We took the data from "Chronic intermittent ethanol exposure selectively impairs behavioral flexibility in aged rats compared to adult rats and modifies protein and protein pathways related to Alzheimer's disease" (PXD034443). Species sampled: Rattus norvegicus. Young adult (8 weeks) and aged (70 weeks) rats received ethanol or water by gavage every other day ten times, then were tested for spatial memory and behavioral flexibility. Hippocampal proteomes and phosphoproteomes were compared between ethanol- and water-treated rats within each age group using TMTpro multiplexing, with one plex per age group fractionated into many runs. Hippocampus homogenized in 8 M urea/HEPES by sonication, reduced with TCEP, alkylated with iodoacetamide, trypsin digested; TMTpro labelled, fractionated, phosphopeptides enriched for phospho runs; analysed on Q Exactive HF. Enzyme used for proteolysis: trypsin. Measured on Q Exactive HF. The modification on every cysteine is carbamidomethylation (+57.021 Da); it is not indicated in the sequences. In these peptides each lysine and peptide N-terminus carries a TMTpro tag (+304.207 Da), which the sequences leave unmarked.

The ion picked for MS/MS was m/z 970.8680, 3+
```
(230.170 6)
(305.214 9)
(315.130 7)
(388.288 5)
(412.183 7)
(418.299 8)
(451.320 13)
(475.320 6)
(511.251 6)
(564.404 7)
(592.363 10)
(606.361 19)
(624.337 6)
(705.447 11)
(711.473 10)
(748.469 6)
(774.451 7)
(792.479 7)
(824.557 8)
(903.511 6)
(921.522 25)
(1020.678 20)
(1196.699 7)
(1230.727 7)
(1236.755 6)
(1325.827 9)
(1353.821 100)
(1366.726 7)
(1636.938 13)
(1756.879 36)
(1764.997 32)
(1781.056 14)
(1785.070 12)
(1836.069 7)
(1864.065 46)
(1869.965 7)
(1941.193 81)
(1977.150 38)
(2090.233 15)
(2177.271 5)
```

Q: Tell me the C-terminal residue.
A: A, alanine.

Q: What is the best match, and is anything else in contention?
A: LGMPAFKPGEQVLLSSSNLQDA
Est. probability: 99%

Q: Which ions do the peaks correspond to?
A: intact tag at 305.214 | y_3-H2O at 315.130 | internal-PGEQ at 412.183 | b_1 at 418.299 | b_2 at 475.320 | internal-PGEQV at 511.251 | b_3 at 606.361 | internal-PGEQVL at 624.337 | internal-PAFK at 748.469 | b_5 at 774.451 | b_6-H2O at 903.511 | b_6 at 921.522 | a_7 at 1325.827 | b_7 at 1353.821 | b_10 at 1636.938 | b_11 at 1764.997 | a_12 at 1836.069 | b_12 at 1864.065 | b_13 at 1977.150 | b_14 at 2090.233 | b_15 at 2177.271

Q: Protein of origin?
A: Anamorsin (Ciapin1, Q5XID1), residues 288 to 309.

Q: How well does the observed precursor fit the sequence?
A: Using the theoretical m/z of 970.8679, one obtains an error of +0.1 ppm.

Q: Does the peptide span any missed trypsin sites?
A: None present.